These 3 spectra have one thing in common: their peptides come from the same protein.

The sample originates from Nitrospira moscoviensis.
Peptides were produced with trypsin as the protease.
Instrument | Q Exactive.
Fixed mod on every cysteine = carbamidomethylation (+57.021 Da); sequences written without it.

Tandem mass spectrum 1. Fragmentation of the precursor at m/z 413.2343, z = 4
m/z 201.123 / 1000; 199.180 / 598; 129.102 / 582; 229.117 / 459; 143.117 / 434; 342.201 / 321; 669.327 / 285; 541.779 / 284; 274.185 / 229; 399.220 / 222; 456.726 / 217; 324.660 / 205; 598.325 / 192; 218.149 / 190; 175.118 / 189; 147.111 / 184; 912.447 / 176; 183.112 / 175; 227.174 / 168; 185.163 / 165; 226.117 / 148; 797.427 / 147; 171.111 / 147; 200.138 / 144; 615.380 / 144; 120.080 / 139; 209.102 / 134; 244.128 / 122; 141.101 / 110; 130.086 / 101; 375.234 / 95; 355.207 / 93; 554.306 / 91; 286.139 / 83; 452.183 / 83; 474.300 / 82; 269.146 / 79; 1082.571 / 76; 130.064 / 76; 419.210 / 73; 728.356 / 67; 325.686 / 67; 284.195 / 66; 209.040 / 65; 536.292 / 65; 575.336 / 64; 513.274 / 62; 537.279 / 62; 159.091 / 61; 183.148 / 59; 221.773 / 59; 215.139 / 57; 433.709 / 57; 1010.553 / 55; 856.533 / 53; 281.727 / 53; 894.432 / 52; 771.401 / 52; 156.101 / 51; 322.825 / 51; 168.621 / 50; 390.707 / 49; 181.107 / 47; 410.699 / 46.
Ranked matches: {"ILDLLGIDKDQAHAK": "secure, 99%"}
Fragment ions: y1-H2O (129.102); y1-NH3 (130.086); int(LG-CO) (143.117); y1 (147.111); int(LG) (171.111); int(AH-CO) (181.107); a2 (199.180); y2-H2O (200.138); y2-NH3 (201.123); int(AH) (209.102); y2 (218.149); b2 (227.174); int(LD) (229.117); int(DK) (244.128); y5-NH3^2 (269.146); int(LLG) (284.195); int(GID) (286.139); b3 (342.201); y3 (355.207); y7-NH3^2 (390.707); y7^2 (399.220); int(DQAH) (452.183); y8^2 (456.726); y9^2 (513.274); y5-NH3 (537.279); y10^2 (541.779); y5 (554.306); y11^2 (598.325); y6 (669.327); y7 (797.427); y8-H2O (894.432); y8 (912.447); y10 (1082.571)

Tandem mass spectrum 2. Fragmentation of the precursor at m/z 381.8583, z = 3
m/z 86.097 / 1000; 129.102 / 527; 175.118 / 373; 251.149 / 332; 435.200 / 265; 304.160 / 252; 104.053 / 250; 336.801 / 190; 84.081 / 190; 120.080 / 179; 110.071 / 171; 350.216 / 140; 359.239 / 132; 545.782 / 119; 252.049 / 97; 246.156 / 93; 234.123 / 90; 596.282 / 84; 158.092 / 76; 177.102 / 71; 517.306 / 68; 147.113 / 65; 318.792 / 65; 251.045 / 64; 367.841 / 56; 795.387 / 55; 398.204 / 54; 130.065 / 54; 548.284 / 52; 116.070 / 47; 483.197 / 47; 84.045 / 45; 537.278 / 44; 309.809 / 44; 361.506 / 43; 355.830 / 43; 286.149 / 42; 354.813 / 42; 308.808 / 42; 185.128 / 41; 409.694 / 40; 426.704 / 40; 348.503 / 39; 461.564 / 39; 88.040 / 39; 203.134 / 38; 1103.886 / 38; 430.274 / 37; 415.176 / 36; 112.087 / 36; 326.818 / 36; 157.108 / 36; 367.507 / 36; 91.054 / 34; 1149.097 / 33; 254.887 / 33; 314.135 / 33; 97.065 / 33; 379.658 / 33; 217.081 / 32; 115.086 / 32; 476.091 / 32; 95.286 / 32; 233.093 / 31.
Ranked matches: {"LHVMDLMER": "secure, 99%"}
Fragment ions: Imm-E-H2O (84.045); Imm-L/I (86.097); Imm-D (88.040); Imm-M (104.053); Imm-H (110.071); Imm-R-NH3 (112.087); y1-H2O (157.108); y1-NH3 (158.092); y1 (175.118); b2 (251.149); y2-H2O (286.149); y2 (304.160); b3 (350.216); y3 (435.200); int(HVMD) (483.197); y4 (548.284); b5 (596.282)

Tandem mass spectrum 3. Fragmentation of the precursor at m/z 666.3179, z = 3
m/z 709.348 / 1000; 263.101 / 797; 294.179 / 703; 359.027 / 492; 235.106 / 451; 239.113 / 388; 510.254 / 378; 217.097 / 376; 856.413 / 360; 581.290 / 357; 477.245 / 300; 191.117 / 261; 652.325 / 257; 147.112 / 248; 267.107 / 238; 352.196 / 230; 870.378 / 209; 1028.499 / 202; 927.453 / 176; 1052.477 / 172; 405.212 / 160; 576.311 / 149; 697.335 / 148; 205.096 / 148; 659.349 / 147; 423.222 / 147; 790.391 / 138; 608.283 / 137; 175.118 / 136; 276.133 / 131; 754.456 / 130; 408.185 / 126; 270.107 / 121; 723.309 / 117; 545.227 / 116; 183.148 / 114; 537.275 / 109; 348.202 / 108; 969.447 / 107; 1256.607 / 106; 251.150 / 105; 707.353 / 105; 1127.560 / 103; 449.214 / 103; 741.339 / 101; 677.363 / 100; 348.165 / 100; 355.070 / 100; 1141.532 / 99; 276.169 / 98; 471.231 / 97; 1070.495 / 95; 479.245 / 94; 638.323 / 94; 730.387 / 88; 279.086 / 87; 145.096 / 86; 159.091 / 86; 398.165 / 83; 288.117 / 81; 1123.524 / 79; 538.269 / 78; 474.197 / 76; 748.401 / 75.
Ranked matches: {"FDMPLHEVTAFGAASEFK": "secure, 99%"}
Fragment ions: y1 (147.112); int(FG) (205.096); a2 (235.106); int(HE-CO) (239.113); int(LH) (251.150); b2 (263.101); int(HE) (267.107); int(ASE-H2O) (270.107); int(AFG) (276.133); y2-H2O (276.169); int(ASE) (288.117); y2 (294.179); int(PLH) (348.202); y3-H2O (405.212); y3 (423.222); int(PLHE) (477.245); y4 (510.254); int(PLHEV) (576.311); y5 (581.290); y6 (652.325); y13^2 (697.335); y7 (709.348); b6 (741.339); y8 (856.413); b7 (870.378); y9 (927.453); b8 (969.447); y10 (1028.499); b9-H2O (1052.477); b9 (1070.495); b10-H2O (1123.524); y11 (1127.560); b10 (1141.532); y12 (1256.607)

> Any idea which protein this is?
Aspartate--tRNA(Asp/Asn) ligase (aspS, A0A0K2GA72).

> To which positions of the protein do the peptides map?
LHVMDLMER (247-255), FDMPLHEVTAFGAASEFK (294-311), ILDLLGIDKDQAHAK (499-513).

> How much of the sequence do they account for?
7% of the protein: 42 of 587 residues.